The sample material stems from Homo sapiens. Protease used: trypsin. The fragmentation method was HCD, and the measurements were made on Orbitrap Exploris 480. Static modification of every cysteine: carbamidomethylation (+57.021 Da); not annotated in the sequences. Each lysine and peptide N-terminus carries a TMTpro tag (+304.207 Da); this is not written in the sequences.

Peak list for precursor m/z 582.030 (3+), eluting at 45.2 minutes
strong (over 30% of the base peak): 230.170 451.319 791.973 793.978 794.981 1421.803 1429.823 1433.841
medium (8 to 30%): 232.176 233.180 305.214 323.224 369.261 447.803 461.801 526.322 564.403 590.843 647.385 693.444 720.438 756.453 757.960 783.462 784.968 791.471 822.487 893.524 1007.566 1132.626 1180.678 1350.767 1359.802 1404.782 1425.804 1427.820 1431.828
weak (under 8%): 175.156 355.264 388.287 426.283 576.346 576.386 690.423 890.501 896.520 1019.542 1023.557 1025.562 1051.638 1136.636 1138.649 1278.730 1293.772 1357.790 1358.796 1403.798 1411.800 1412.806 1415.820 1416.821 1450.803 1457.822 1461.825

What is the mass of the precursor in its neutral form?
Mass (neutral) 1743.068 Da, computed as (m/z − 1.00728) × 3.

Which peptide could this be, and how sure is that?
KNAEELK, probability 0.99

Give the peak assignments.
451.319 (y1 +K), 564.403 (y2 +L), 693.444 (y3 +E), 822.487 (y4 +E), 893.524 (y5 +A), 1007.566 (y6 +N), 369.261 (b1^2 +K), 426.283 (b2^2 +N), 461.801 (b3^2 +A), 1051.638 (b4 +E), 526.322 (b4^2), 1180.678 (b5 +E), 590.843 (b5^2), 1293.772 (b6 +L), 647.385 (b6^2), 305.214 (whole tag)

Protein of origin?
Apolipoprotein A-IV (APOA4, P06727), residues 247 to 253.